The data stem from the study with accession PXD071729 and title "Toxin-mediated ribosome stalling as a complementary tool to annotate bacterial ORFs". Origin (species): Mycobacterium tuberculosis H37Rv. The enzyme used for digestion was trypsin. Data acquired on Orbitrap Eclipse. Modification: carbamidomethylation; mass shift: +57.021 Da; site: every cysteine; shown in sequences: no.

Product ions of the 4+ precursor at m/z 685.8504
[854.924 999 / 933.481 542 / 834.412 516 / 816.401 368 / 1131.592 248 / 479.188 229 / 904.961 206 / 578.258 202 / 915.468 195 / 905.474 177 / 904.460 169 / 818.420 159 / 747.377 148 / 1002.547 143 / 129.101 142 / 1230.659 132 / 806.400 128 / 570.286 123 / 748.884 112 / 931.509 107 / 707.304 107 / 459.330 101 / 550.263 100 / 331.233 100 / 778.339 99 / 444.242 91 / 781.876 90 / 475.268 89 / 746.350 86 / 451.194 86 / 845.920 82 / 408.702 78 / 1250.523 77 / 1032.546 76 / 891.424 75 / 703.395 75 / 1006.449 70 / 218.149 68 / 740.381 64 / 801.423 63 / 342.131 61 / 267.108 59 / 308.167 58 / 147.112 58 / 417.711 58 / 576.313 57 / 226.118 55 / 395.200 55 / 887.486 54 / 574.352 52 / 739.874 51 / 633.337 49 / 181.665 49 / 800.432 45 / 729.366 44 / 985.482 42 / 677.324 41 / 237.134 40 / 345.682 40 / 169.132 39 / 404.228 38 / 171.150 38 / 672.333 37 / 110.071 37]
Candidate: KGFAATGGGSVVPDEHVEALDEDKLAK, probability 99%
Modified residues: none
Elemental formula: C119H190N32O42
From protein: ATP synthase subunit alpha (atpA, P9WPU7)
Protein positions: 509-535
Precursor neutral mass: 2739.372 Da
Residues the ladder does not order: K1-A4, E15-H16
Fragment assignments:
147.112 → y1
218.149 → y2
331.233 → y3
459.330 → y4
574.352 → y5
703.395 → y6
818.420 → y7
931.509 → y8
1002.547 → y9
1131.592 → y10
1230.659 → y11
748.884 → y13^2
806.400 → y14^2
854.924 → y15^2
570.286 → y15^3
904.460 → y16^2
404.228 → b4
475.268 → b5
576.313 → b6
633.337 → b7
345.682 → b8^2
747.377 → b9
834.412 → b10
417.711 → b10^2
933.481 → b11
1032.546 → b12
129.101 → y1-H2O
739.874 → y13-H2O^2
740.381 → y13-NH3^2
845.920 → y15-H2O^2
308.167 → b7-H2O^2
729.366 → b9-H2O
816.401 → b10-H2O
408.702 → b10-H2O^2
915.468 → b11-H2O
237.134 → internal HV
267.108 → internal EH
342.131 → internal PDE
479.188 → internal PDEH
578.258 → internal PDEHV
707.304 → internal PDEHVE
110.071 → imm H
904.961 → y16^2 isotope